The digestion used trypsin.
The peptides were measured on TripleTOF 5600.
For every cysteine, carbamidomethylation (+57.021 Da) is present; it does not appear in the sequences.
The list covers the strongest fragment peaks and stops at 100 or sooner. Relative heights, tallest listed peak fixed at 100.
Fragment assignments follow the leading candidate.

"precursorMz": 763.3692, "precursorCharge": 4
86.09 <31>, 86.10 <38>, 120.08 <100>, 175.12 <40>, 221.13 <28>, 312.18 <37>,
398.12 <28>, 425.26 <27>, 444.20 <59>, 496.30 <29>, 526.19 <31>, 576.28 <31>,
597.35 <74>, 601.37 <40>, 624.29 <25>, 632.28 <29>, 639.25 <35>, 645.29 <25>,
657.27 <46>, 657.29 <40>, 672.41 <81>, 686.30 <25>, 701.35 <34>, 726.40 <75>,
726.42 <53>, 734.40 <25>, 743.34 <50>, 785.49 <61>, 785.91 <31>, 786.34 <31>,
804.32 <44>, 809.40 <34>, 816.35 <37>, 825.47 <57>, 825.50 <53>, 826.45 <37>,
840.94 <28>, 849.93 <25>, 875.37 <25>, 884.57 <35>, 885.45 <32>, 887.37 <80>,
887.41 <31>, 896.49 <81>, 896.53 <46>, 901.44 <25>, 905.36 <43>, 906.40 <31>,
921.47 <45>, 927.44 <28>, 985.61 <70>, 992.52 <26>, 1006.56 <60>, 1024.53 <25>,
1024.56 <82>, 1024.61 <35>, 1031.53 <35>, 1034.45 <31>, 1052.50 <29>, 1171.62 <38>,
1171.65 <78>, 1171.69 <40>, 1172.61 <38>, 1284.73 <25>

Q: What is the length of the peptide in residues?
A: 28 residues.

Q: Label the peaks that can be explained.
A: 175.12 -> y1, 312.18 -> y2, 425.26 -> y3, 496.30 -> y4, 597.35 -> y5, 726.40 -> y6, 825.47 -> y7, 896.49 -> y8, 1024.56 -> y9, 1171.62 -> y10, 1284.73 -> y11, 785.91 -> y14²⁺, 849.93 -> y15²⁺, 885.45 -> y16²⁺, 657.27 -> b7, 804.32 -> b8, 840.94 -> y15-H2O²⁺, 639.25 -> b7-H2O, 786.34 -> b8-H2O, 887.37 -> b9-H2O, 1034.45 -> b10-H2O, 86.10 -> L/I immonium, 120.08 -> F immonium

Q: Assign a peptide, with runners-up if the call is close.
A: CPSGPGTFTFQTAQGNDIFQAVETAIHR
ID confidence: 0.99

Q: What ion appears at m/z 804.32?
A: Assignment for m/z 804.32: b8, i.e. the first 8 residues (CPSGPGTF), charge 1+.

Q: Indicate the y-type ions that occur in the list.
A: y1, y2, y3, y4, y5, y6, y7, y8, y9, y10, y11, y14, y15 and y16.

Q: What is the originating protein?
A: Docking protein 1 (DOK1, Q99704), residues 224 to 251.

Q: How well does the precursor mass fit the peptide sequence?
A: m/z calculated: 763.3661. Resulting error: +4.1 ppm.